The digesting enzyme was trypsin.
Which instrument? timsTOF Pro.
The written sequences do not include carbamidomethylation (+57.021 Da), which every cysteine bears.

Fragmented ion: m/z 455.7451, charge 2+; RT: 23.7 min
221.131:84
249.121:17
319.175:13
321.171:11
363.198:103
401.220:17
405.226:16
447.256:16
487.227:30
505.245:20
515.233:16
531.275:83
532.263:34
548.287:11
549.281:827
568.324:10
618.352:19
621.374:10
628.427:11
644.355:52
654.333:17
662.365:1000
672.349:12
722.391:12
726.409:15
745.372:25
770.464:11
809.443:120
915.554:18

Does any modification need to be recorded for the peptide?
No modifications to list.

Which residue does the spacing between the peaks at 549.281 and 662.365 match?
The peaks are 113.084 apart, matching leucine or isoleucine (L/I) with residue mass 113.084.

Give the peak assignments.
221.131: a2, 249.121: b2, 363.198: y3, 401.220: IWT internal, 405.226: y6^2+, 531.275: y4-H2O, 548.287: b4, 549.281: y4, 644.355: y5-H2O, 662.365: y5, 809.443: y6

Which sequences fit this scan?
{"TFIWTSR": 0.99}

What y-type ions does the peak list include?
y3, y4, y5 and y6.

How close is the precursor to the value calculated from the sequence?
Calc. m/z 455.7427, error +5.3 ppm.

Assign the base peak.
Assignment for m/z 662.365: y5, i.e. the last 5 residues (IWTSR), charge 1+.